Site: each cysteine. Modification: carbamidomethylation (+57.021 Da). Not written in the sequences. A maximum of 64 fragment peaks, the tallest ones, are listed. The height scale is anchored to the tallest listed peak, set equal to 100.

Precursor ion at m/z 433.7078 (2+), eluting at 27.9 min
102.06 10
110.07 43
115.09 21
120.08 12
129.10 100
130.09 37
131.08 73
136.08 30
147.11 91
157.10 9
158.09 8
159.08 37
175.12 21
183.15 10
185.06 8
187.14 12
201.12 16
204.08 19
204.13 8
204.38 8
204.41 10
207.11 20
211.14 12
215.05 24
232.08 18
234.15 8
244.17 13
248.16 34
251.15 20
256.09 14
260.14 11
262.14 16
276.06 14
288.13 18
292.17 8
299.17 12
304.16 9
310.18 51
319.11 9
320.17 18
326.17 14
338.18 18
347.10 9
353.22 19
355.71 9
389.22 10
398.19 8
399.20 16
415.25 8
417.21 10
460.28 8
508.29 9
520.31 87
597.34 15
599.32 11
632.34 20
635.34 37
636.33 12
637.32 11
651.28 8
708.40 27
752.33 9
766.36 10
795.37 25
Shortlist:
* ACDPIYK - 0.98
PTMs: only the fixed ones
Elemental formula: C38H59N9O12S
Precursor mass error: +0.8 ppm
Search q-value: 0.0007
From protein: Titin (TTN, Q8WZ42)
Position in protein: 23758-23764
Organism: Homo sapiens
Measured neutral mass: 865.401 Da
Peaks accounted for:
102.06 10 (unknown)
110.07 43 (unknown)
115.09 21 (unknown)
120.08 12 (unknown)
129.10 100 (y1-H2O)
130.09 37 (y1-NH3)
131.08 73 (unknown)
136.08 30 (imm(Y))
147.11 91 (y1)
157.10 9 (unknown)
158.09 8 (unknown)
159.08 37 (unknown)
175.12 21 (unknown)
183.15 10 (unknown)
185.06 8 (unknown)
187.14 12 (unknown)
201.12 16 (unknown)
204.08 19 (a2)
204.13 8 (unknown)
204.38 8 (unknown)
204.41 10 (unknown)
207.11 20 (unknown)
211.14 12 (unknown)
215.05 24 (unknown)
232.08 18 (b2)
234.15 8 (unknown)
244.17 13 (unknown)
248.16 34 (unknown)
251.15 20 (unknown)
256.09 14 (unknown)
260.14 11 (unknown)
262.14 16 (unknown)
276.06 14 (unknown)
288.13 18 (unknown)
292.17 8 (y2-H2O)
299.17 12 (unknown)
304.16 9 (unknown)
310.18 51 (y2)
319.11 9 (unknown)
320.17 18 (unknown)
326.17 14 (internal DPI)
338.18 18 (unknown)
347.10 9 (b3)
353.22 19 (unknown)
355.71 9 (unknown)
389.22 10 (unknown)
398.19 8 (y6++)
399.20 16 (unknown)
415.25 8 (unknown)
417.21 10 (unknown)
460.28 8 (unknown)
508.29 9 (unknown)
520.31 87 (y4)
597.34 15 (unknown)
599.32 11 (unknown)
632.34 20 (unknown)
635.34 37 (y5)
636.33 12 (unknown)
637.32 11 (unknown)
651.28 8 (unknown)
708.40 27 (unknown)
752.33 9 (unknown)
766.36 10 (unknown)
795.37 25 (y6)

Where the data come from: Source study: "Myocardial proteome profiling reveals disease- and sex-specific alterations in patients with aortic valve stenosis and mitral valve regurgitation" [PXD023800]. The sample was obtained from Homo sapiens. Conditions of this sample: run type: pooled QC; method: Q Exactive HF-X, label-free data-dependent acquisition, unfractionated. Protease for the digest: trypsin. Acquired with HCD fragmentation.